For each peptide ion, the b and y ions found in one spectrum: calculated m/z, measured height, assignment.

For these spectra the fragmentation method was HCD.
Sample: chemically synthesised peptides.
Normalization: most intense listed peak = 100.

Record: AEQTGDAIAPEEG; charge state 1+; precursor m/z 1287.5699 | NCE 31
{201.09, 16} [b2+] {329.15, 39} [b3+] {431.18, 100} [y4+] {502.21, 61} [y5+] {602.24, 33} [b6+] {673.28, 71} [b7+]
{786.36, 27} [b8+] {857.40, 24} [b9+]

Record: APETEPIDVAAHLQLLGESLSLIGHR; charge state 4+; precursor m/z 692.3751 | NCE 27
{169.10, 22} [b2+] {175.12, 7} [y1+] {241.65, 7} [y4++] {298.14, 18} [b3+] {298.19, 7} [y5++] {312.18, 7} [y2+]
{341.70, 16} [y6++] {369.20, 51} [y3+] {398.25, 7} [y7++] {399.19, 9} [b4+] {441.76, 9} [y8++] {482.28, 47} [y4+]
{528.23, 29} [b5+] {534.79, 7} [y10++] {558.32, 4} [y15+++] {591.34, 4} [y11++] {595.37, 24} [y5+] {605.68, 4} [y17+++]
{616.30, 7} [b12++] {638.70, 11} [y18+++] {647.88, 4} [y12++] {672.84, 4} [b13++] {677.04, 4} [y19+++] {682.40, 60} [y6+]
{711.91, 4} [y13++] {736.87, 9} [b14++] {747.09, 100} [y21+++] {768.45, 7} [y14++] {790.10, 7} [y22+++] {793.41, 16} [b15++]
{795.48, 7} [y7+] {823.79, 13} [y23+++] {836.98, 7} [y15++] {849.96, 13} [b16++] {853.39, 4} [b8+] {866.80, 13} [y24+++]
{872.50, 4} [y16++] {878.47, 7} [b17++] {882.52, 9} [y8+] {899.15, 2} [y25+++] {908.02, 7} [y17++] {942.99, 13} [b18++]
{957.55, 2} [y18++] {986.50, 11} [b19++] {1011.56, 2} [y9+] {1015.06, 9} [y19++] {1043.05, 2} [b20++] {1068.58, 11} [y10+]
{1086.56, 2} [b21++] {1120.13, 9} [y21++]

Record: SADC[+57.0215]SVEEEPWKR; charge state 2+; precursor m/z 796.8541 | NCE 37
{159.08, 36} [b2+] {175.12, 43} [y1+] {274.10, 38} [b3+] {303.21, 9} [y2+] {489.29, 5} [y3+] {586.35, 97} [y4+]
{660.31, 4} [y10++] {715.39, 36} [y5+] {844.43, 49} [y6+] {973.47, 100} [y7+] {1072.54, 42} [y8+] {1159.57, 61} [y9+]
{1319.60, 11} [y10+] {1434.63, 10} [y11+]

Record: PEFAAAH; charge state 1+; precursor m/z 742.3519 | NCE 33
{156.08, 100} [y1+] {227.10, 53} [b2+] {298.15, 38} [y3+] {369.19, 32} [y4+] {374.17, 81} [b3+] {445.21, 40} [b4+]
{516.26, 86} [y5+] {587.28, 44} [b6+] {645.30, 10} [y6+]

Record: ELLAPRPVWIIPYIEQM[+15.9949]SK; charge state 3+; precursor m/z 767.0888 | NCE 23
{147.11, 2} [y1+] {243.13, 5} [b2+] {356.22, 3} [b3+] {427.26, 2} [b4+] {506.24, 73} [y8++] {509.24, 2} [y4+]
{531.81, 14} [b9++] {562.79, 8} [y9++] {588.35, 28} [b10++] {638.28, 5} [y5+] {644.89, 8} [b11++] {693.42, 2} [b12++]
{751.37, 10} [y6+] {914.43, 5} [y7+] {937.01, 7} [y15++] {972.52, 4} [y16++] {1011.48, 100} [y8+] {1029.07, 10} [y17++]
{1062.61, 18} [b9+] {1124.57, 5} [y9+] {1175.69, 30} [b10+] {1288.78, 27} [b11+]

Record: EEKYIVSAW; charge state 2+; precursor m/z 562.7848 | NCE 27
{205.10, 100} [y1+] {276.13, 21} [y2+] {363.17, 5} [y3+] {462.23, 4} [y4+] {550.25, 4} [b4+] {663.33, 5} [b5+]
{762.40, 9} [b6+] {849.44, 5} [b7+] {866.48, 6} [y7+] {920.47, 26} [b8+]

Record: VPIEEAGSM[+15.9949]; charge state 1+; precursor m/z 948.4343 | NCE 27
{166.05, 12} [y1+] {197.13, 18} [b2+] {253.09, 13} [y2+] {310.11, 18} [y3+] {310.21, 13} [b3+] {381.14, 29} [y4+]
{439.26, 44} [b4+] {510.19, 23} [y5+] {568.30, 97} [b5+] {639.23, 22} [y6+] {639.33, 100} [b6+] {696.36, 48} [b7+]
{752.31, 5} [y7+] {783.39, 31} [b8+] {849.37, 41} [y8+]

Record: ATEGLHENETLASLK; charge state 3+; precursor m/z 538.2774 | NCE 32
{147.11, 41} [y1+] {173.09, 65} [b2+] {260.20, 22} [y2+] {266.18, 2} [y5++] {347.23, 34} [y3+] {418.27, 34} [y4+]
{531.35, 24} [y5+] {541.74, 2} [b10++] {571.30, 84} [y10++] {598.28, 2} [b11++] {609.30, 2} [b6+] {627.84, 11} [y11++]
{632.40, 22} [y6+] {656.35, 77} [y12++] {677.32, 7} [b13++] {720.87, 100} [y13++] {733.86, 1} [b14++] {738.34, 2} [b7+]
{761.44, 8} [y7+] {771.39, 52} [y14++] {852.38, 2} [b8+] {875.48, 23} [y8+] {981.43, 2} [b9+] {1004.53, 28} [y9+]
{1082.47, 2} [b10+] {1141.58, 9} [y10+] {1195.56, 2} [b11+]

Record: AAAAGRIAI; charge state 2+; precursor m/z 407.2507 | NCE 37
{132.10, 15} [y1+] {143.08, 100} [b2+] {203.14, 8} [y2+] {214.12, 17} [b3+] {316.22, 2} [y3+] {472.32, 3} [y4+]
{498.28, 7} [b6+] {529.35, 58} [y5+] {600.38, 99} [y6+] {611.36, 4} [b7+] {671.42, 96} [y7+] {682.40, 2} [b8+]
{742.46, 15} [y8+]

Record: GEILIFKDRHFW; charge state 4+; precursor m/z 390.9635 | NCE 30
{187.07, 56} [b2+] {205.10, 32} [y1+] {300.16, 46} [b3+] {323.17, 2} [y4++] {352.17, 28} [y2+] {380.68, 2} [y5++]
{383.54, 2} [y8+++] {413.24, 8} [b4+] {421.23, 5} [y9+++] {444.73, 25} [y6++] {458.76, 18} [b8++] {489.22, 5} [y3+]
{518.26, 100} [y7++] {574.80, 80} [y8++] {631.35, 74} [y9++] {645.33, 13} [y4+] {760.35, 28} [y5+] {888.45, 27} [y6+]
{916.51, 2} [b8+] {1035.52, 22} [y7+] {1148.60, 2} [y8+]

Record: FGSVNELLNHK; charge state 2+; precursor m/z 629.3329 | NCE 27
{147.11, 12} [y1+] {205.10, 29} [b2+] {284.17, 21} [y2+] {292.13, 42} [b3+] {391.20, 8} [b4+] {398.21, 34} [y3+]
{434.24, 11} [y7++] {483.77, 18} [y8++] {505.24, 5} [b5+] {511.30, 32} [y4+] {527.29, 51} [y9++] {555.80, 58} [y10++]
{624.38, 41} [y5+] {634.28, 6} [b6+] {747.37, 5} [b7+] {753.43, 28} [y6+] {860.45, 5} [b8+] {867.47, 100} [y7+]
{966.54, 18} [y8+] {974.49, 2} [b9+] {1053.57, 17} [y9+] {1110.59, 17} [y10+] {1111.55, 13} [b10+]